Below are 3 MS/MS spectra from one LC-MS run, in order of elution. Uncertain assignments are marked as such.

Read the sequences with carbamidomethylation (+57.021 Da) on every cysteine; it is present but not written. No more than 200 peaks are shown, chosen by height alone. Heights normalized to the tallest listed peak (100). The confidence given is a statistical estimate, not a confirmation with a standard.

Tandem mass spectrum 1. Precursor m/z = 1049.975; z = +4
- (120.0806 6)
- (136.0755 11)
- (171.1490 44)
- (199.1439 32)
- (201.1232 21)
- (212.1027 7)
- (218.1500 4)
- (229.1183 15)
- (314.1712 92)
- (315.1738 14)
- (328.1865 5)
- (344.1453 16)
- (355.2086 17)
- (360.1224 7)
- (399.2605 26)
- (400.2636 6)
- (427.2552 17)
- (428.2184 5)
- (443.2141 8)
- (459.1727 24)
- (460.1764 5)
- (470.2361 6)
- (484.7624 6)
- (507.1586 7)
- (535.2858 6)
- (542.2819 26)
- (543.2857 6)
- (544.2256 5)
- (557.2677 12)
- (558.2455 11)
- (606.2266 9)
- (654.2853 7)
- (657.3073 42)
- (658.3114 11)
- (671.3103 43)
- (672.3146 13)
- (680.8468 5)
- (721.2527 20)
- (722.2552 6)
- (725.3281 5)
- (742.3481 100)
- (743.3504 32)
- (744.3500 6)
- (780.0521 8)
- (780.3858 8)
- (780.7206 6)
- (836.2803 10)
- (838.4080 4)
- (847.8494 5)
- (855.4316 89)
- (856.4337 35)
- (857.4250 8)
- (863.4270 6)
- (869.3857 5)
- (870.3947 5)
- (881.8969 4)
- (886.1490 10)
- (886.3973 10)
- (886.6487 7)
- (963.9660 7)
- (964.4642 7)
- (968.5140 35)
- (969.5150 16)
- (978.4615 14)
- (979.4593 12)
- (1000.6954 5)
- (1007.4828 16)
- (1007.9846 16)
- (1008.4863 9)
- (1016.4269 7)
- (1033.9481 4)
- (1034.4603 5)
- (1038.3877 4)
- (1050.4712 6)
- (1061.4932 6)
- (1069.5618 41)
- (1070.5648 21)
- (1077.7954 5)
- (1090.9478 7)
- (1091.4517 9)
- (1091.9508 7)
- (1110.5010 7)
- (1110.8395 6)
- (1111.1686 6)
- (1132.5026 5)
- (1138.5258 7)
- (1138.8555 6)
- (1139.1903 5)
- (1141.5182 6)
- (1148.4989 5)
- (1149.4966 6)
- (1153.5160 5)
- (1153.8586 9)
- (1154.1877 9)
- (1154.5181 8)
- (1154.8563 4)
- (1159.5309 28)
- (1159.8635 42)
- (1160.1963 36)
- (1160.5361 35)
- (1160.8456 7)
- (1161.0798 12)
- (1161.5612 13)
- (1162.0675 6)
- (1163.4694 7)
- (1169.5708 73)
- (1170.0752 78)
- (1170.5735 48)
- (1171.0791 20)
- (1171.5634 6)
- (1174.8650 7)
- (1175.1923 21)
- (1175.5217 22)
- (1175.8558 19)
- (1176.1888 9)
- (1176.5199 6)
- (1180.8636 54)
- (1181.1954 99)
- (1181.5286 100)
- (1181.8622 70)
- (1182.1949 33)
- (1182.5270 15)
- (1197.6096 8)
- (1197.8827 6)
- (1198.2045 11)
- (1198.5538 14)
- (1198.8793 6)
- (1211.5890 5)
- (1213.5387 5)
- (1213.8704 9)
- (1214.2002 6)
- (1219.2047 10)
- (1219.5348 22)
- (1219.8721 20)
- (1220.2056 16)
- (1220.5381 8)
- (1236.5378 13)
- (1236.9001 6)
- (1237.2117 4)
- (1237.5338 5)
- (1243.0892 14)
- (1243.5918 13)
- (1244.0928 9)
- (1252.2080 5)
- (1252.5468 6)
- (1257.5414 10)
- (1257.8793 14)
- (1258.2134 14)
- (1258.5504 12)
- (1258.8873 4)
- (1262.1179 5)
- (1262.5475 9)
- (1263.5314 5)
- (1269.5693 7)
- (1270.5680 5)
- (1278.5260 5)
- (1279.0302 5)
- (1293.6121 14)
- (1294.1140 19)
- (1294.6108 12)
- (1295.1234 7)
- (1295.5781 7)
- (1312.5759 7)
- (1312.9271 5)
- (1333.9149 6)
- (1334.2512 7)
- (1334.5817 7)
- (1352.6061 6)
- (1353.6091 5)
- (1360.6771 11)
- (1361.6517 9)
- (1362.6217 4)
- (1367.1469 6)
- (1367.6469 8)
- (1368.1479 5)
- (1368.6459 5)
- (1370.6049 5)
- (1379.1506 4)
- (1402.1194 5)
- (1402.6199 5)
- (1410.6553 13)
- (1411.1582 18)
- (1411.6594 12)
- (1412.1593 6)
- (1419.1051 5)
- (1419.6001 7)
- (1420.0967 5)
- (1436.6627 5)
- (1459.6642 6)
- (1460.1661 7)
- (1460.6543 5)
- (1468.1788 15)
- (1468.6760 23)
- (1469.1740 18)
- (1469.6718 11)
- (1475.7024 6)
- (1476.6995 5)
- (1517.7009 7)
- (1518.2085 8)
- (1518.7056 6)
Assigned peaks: 120.0806 is immonium F | 136.0755 is immonium Y | 171.1490 is a2 | 199.1439 is b2 | 201.1232 is y2-NH3 | 212.1027 is internal PN | 218.1500 is y2 | 229.1183 is internal DI | 314.1712 is b3 | 315.1738 is b3 isotope | 328.1865 is internal VDI | 344.1453 is internal DID | 355.2086 is y3 | 399.2605 is a4 | 400.2636 is a4 isotope | 427.2552 is b4 | 428.2184 is y8++ | 443.2141 is internal VDID | 459.1727 is internal DIDD | 460.1764 is internal DIDD isotope | 470.2361 is y4 | 484.7624 is y9++ | 507.1586 is internal PDMM(diox) | 535.2858 is y10++ | 542.2819 is b5 | 543.2857 is b5 isotope | 557.2677 is y5 | 606.2266 is internal PDMM(diox)V | 654.2853 is y6-NH3 | 657.3073 is b6 | 658.3114 is b6 isotope | 671.3103 is y6 | 672.3146 is y6 isotope | 680.8468 is y12++ | 721.2527 is internal PDMM(diox)VD | 722.2552 is internal PDMM(diox)VD isotope | 725.3281 is y7-NH3 | 742.3481 is y7 | 743.3504 is y7 isotope | 744.3500 is y7 2nd isotope | 780.0521 is y21+++ | 780.3858 is y21+++ isotope | 780.7206 is y21+++ 2nd isotope | 838.4080 is y8-NH3 | 855.4316 is y8 | 856.4337 is y8 isotope | 869.3857 is b8 | 870.3947 is b8 isotope | 963.9660 is y17++ | 964.4642 is y17++ isotope | 968.5140 is y9 | 969.5150 is y9 isotope | 1007.4828 is y18++ | 1007.9846 is y18++ isotope | 1008.4863 is y18++ 2nd isotope | 1069.5618 is y10 | 1070.5648 is y10 isotope | 1148.4989 is y30+++ | 1163.4694 is b10 | 1169.5708 is y21++ | 1170.0752 is y21++ isotope | 1170.5735 is y21++ 2nd isotope | 1171.0791 is y21++ 3rd isotope | 1180.8636 is y31+++ | 1181.1954 is y31+++ isotope | 1181.5286 is y31+++ 2nd isotope | 1181.8622 is y31+++ 3rd isotope | 1197.6096 is y11 | 1219.2047 is y32+++ | 1219.5348 is y32+++ isotope | 1219.8721 is y32+++ 2nd isotope | 1220.2056 is y32+++ 3rd isotope | 1243.0892 is y22++ | 1243.5918 is y22++ isotope | 1244.0928 is y22++ 2nd isotope | 1257.5414 is y33+++ | 1257.8793 is y33+++ isotope | 1258.2134 is y33+++ 2nd isotope | 1258.5504 is y33+++ 3rd isotope | 1293.6121 is y23++ | 1294.1140 is y23++ isotope | 1294.6108 is y23++ 2nd isotope | 1295.1234 is y23++ 3rd isotope | 1360.6771 is y12 | 1367.1469 is y24++ | 1367.6469 is y24++ isotope | 1368.1479 is y24++ 2nd isotope | 1368.6459 is y24++ 3rd isotope | 1410.6553 is y25++ | 1411.1582 is y25++ isotope | 1411.6594 is y25++ 2nd isotope | 1412.1593 is y25++ 3rd isotope | 1419.1051 is b25++ | 1419.6001 is b25++ isotope | 1420.0967 is b25++ 2nd isotope | 1459.6642 is y26-NH3++ | 1460.1661 is y26-NH3++ isotope | 1468.1788 is y26++ | 1468.6760 is y26++ isotope | 1469.1740 is y26++ 2nd isotope | 1469.6718 is y26++ 3rd isotope | 1475.7024 is y13 | 1476.6995 is y13 isotope | 1517.7009 is y27++ | 1518.2085 is y27++ isotope | 1518.7056 is y27++ 2nd isotope
Match: VVDIDDPDMM(diox)VDSFTM(ox)PNISHSNIDYQTLLANSDHAK (0.55); VVDIDDPDM(diox)MVDSFTM(ox)PNISHSNIDYQTLLANSDHAK (0.30)

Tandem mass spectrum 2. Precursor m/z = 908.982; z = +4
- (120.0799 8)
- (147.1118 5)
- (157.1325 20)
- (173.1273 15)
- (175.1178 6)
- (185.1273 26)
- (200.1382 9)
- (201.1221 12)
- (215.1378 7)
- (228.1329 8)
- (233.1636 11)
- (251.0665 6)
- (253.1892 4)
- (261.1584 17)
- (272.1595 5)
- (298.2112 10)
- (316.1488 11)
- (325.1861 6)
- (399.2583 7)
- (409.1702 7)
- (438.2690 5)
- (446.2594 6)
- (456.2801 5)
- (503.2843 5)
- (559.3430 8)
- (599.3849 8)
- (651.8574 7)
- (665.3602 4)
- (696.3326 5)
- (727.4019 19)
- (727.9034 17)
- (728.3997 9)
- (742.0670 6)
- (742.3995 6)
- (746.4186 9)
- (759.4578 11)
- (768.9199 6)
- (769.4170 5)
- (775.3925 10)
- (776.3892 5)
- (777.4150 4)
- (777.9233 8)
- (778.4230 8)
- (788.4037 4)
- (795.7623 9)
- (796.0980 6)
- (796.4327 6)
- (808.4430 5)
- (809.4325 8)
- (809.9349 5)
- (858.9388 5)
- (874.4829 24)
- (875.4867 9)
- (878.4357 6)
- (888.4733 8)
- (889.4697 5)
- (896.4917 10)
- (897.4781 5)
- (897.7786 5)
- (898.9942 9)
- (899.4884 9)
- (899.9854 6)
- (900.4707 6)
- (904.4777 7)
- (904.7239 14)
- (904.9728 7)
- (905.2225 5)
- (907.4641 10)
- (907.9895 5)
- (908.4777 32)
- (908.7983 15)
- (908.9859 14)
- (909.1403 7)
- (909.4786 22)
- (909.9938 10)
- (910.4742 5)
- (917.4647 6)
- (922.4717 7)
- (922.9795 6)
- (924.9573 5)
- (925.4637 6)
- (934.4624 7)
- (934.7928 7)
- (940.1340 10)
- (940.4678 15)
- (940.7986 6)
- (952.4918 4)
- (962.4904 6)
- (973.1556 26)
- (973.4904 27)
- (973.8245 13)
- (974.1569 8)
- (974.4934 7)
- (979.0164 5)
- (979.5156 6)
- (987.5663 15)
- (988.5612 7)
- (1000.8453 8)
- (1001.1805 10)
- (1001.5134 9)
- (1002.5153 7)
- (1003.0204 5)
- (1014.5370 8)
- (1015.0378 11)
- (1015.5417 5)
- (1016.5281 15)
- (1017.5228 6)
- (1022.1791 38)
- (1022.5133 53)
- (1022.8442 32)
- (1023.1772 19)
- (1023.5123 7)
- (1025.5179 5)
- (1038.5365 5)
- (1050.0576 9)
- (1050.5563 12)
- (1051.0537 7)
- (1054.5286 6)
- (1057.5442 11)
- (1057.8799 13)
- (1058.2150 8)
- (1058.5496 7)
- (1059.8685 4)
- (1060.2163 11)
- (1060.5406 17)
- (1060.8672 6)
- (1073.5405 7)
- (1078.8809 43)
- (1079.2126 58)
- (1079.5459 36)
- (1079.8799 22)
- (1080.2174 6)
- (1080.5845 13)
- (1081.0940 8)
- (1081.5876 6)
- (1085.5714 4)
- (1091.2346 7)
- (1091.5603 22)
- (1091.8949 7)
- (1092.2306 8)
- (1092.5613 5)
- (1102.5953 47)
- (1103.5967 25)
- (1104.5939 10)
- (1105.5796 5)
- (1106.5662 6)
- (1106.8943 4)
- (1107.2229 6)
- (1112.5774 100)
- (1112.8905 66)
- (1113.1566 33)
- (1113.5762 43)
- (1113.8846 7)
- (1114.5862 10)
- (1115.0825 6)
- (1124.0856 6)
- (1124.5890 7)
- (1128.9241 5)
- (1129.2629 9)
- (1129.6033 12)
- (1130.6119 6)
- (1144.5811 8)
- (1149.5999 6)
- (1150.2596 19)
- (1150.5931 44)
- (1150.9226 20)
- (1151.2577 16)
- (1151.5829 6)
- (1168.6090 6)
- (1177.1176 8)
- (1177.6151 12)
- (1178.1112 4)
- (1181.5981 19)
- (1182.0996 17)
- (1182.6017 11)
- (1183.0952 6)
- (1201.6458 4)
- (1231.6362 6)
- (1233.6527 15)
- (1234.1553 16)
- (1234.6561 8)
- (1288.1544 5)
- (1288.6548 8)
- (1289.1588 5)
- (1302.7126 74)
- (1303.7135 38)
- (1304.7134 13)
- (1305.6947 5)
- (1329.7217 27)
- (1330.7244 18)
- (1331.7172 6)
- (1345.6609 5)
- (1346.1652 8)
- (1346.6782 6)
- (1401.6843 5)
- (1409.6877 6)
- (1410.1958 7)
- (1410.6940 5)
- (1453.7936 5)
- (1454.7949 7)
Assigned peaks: 120.0799 is immonium F | 157.1325 is a2 | 175.1178 is y1 | 185.1273 is b2 | 272.1595 is internal LTG | 298.2112 is b3 | 316.1488 is internal VTD | 399.2583 is b4 | 438.2690 is b5-H2O | 456.2801 is b5 | 599.3849 is y5 | 746.4186 is y6 | 809.4325 is y14++ | 809.9349 is y14++ isotope | 900.4707 is b17++ | 904.4777 is precursor-H2O++++ | 904.7239 is precursor-NH3++++ | 904.9728 is precursor-NH3++++ isotope | 905.2225 is precursor-NH3++++ 2nd isotope | 917.4647 is y16++ | 940.1340 is y25+++ | 940.4678 is y25+++ isotope | 940.7986 is y25+++ 2nd isotope | 962.4904 is y8 | 973.1556 is y26+++ | 973.4904 is y26+++ isotope | 973.8245 is y26+++ 2nd isotope | 974.1569 is y26+++ 3rd isotope | 1022.1791 is y27+++ | 1022.5133 is y27+++ isotope | 1022.8442 is y27+++ 2nd isotope | 1023.1772 is y27+++ 3rd isotope | 1059.8685 is y28+++ | 1073.5405 is y9-H2O | 1078.8809 is y29+++ | 1079.2126 is y29+++ isotope | 1079.5459 is y29+++ 2nd isotope | 1079.8799 is y29+++ 3rd isotope | 1112.5774 is y30+++ | 1124.0856 is y20++ | 1124.5890 is y20++ isotope | 1149.5999 is y21-CH4SO++ | 1150.2596 is y31+++ | 1150.5931 is y31+++ isotope | 1150.9226 is y31+++ 2nd isotope | 1151.2577 is y31+++ 3rd isotope | 1181.5981 is y21++ | 1182.0996 is y21++ isotope | 1182.6017 is y21++ 2nd isotope | 1183.0952 is y21++ 3rd isotope | 1288.1544 is y23++ | 1288.6548 is y23++ isotope | 1289.1588 is y23++ 2nd isotope | 1345.6609 is y24++ | 1346.1652 is y24++ isotope | 1346.6782 is y24++ 2nd isotope | 1409.6877 is y25++ | 1410.1958 is y25++ isotope | 1410.6940 is y25++ 2nd isotope
Match: ALLTGLFVQDNVN(deam)KDAVTDRLASVETDM(ox)PLTLR (0.90); ALLTGLFVQDN(deam)VNKDAVTDRLASVETDM(ox)PLTLR (0.05)

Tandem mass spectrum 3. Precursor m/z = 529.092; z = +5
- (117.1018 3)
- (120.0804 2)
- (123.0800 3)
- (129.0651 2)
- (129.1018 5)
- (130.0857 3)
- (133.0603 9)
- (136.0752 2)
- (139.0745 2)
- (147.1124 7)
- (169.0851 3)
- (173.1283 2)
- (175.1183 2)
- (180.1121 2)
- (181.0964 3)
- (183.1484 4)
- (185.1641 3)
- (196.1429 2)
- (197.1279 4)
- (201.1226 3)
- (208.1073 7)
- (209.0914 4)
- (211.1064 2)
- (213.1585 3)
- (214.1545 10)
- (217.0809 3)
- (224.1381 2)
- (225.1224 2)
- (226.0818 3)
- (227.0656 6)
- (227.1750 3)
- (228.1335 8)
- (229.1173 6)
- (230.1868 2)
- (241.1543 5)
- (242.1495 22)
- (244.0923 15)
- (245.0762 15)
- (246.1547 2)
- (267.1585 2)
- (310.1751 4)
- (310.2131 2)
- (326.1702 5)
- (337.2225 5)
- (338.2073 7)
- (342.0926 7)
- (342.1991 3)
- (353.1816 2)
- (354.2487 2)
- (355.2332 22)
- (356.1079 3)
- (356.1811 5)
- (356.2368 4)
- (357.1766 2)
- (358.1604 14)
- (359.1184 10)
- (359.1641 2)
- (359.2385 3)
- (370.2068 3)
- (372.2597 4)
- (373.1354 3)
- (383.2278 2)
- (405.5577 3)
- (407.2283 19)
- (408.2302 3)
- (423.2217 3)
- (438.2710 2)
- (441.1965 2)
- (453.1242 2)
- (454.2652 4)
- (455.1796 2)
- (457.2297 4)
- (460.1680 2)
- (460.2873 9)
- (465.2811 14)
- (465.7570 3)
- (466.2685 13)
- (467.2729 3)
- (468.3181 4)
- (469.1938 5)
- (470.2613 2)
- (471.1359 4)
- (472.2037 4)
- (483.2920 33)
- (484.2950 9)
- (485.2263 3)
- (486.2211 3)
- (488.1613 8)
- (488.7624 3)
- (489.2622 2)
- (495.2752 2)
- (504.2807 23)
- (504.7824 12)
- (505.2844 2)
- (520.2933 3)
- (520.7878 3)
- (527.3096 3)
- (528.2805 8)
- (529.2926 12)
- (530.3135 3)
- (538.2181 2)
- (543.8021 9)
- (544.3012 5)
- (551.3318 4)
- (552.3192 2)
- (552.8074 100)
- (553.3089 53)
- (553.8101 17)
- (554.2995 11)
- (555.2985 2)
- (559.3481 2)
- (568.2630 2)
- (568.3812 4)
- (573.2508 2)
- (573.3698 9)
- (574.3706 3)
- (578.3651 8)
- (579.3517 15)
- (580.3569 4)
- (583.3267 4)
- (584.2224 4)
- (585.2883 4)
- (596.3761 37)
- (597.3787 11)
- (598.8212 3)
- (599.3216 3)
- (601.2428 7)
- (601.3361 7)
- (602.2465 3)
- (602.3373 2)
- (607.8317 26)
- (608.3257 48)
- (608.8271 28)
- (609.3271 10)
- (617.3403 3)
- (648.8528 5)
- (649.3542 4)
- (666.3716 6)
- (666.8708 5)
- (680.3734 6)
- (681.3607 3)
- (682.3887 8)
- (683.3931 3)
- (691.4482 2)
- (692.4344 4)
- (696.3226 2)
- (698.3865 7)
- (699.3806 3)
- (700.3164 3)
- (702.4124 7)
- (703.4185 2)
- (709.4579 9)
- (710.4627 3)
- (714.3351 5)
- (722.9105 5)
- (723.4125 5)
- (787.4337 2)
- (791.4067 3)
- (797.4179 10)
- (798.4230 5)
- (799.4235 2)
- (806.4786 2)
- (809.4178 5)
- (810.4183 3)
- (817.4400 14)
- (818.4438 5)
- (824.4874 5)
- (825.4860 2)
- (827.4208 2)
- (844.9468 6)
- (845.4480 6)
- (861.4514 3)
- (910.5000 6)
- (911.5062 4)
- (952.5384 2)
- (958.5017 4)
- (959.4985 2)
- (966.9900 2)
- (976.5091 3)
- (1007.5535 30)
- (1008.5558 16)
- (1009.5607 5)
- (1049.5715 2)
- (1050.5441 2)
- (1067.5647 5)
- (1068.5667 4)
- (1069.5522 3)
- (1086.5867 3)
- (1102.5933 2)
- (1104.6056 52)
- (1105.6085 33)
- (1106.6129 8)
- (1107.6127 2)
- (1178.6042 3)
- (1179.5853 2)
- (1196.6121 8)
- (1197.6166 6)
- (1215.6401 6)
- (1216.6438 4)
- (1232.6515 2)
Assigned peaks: 120.0804 is immonium F | 129.1018 is y1-H2O | 130.0857 is y1-NH3 | 136.0752 is immonium Y | 147.1124 is y1 | 185.1641 is internal LV-CO | 201.1226 is internal LD-CO | 213.1585 is internal LV | 214.1545 is a2 | 217.0809 is internal DE-CO | 224.1381 is b2-H2O | 225.1224 is b2-NH3 | 227.0656 is internal DE-H2O | 227.1750 is internal IL | 228.1335 is y5+++ | 229.1173 is internal LD | 242.1495 is b2 | 244.0923 is internal DQ | 245.0762 is internal DE | 310.1751 is y2 | 326.1702 is internal PLD | 337.2225 is b3-H2O | 338.2073 is b3-NH3 | 342.1991 is internal ILD | 355.2332 is b3 | 356.2368 is b3 isotope | 357.1766 is internal LDQ | 358.1604 is internal DEL | 359.1184 is internal DQD | 359.1641 is internal DEL isotope | 373.1354 is internal QDE | 407.2283 is y3 | 408.2302 is y3 isotope | 423.2217 is internal PPLD | 438.2710 is internal LVQP | 454.2652 is internal PLDK | 457.2297 is internal DELV | 465.2811 is b4-H2O | 466.2685 is b4-NH3 | 467.2729 is b4-NH3 isotope | 468.3181 is internal ILQI | 470.2613 is internal QILD | 472.2037 is internal LDQD | 483.2920 is b4 | 484.2950 is b4 isotope | 486.2211 is internal QDEL | 488.1613 is internal DQDE | 495.2752 is y8-H2O++ | 504.2807 is y8++ | 504.7824 is y8++ isotope | 505.2844 is y8++ 2nd isotope | 543.8021 is y9-H2O++ | 544.3012 is y9-H2O++ isotope | 552.8074 is y9++ | 553.3089 is y9++ isotope | 553.8101 is y9++ 2nd isotope | 554.2995 is y4 | 555.2985 is y4 isotope | 568.3812 is a5 | 578.3651 is b5-H2O | 579.3517 is b5-NH3 | 580.3569 is b5-NH3 isotope | 596.3761 is b5 | 597.3787 is b5 isotope | 601.3361 is internal PLDKF | 602.3373 is internal PLDKF isotope | 607.8317 is y10-H2O++ | 608.3257 is y10-NH3++ | 608.8271 is y10-NH3++ isotope | 609.3271 is y10-NH3++ 2nd isotope | 666.3716 is y11++ | 666.8708 is y11++ isotope | 682.3887 is y5 | 683.3931 is y5 isotope | 691.4482 is b6-H2O | 692.4344 is b6-NH3 | 698.3865 is internal PPLDKF | 709.4579 is b6 | 710.4627 is b6 isotope | 722.9105 is y12++ | 723.4125 is y12++ isotope | 787.4337 is y13++ | 797.4179 is y6 | 798.4230 is y6 isotope | 799.4235 is y6 2nd isotope | 806.4786 is b7-H2O | 824.4874 is b7 | 825.4860 is b7 isotope | 844.9468 is y14++ | 845.4480 is y14++ isotope | 910.5000 is y7 | 911.5062 is y7 isotope | 952.5384 is b8 | 1007.5535 is y8 | 1008.5558 is y8 isotope | 1009.5607 is y8 2nd isotope | 1050.5441 is b9-NH3 | 1067.5647 is b9 | 1068.5667 is b9 isotope | 1086.5867 is y9-H2O | 1104.6056 is y9 | 1105.6085 is y9 isotope | 1106.6129 is y9 2nd isotope | 1107.6127 is y9 3rd isotope | 1178.6042 is b10-H2O | 1179.5853 is b10-NH3 | 1196.6121 is b10 | 1197.6166 is b10 isotope | 1215.6401 is y10-NH3 | 1216.6438 is y10-NH3 isotope
Match: QILQILDQDELVQPPLDKFPYK via the M+1 peak (0.99)

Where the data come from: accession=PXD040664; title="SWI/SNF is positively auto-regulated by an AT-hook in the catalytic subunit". Organism: Saccharomyces cerevisiae. Sample details: material: purified SWI/SNF complex bound to nucleosomes; treatment: BS3 crosslinking; dose: 115 uM BS3; time: 2 h crosslinking. The peptides result from digestion with trypsin. Fragmentation was carried out by HCD, with LTQ Orbitrap Elite as the instrument.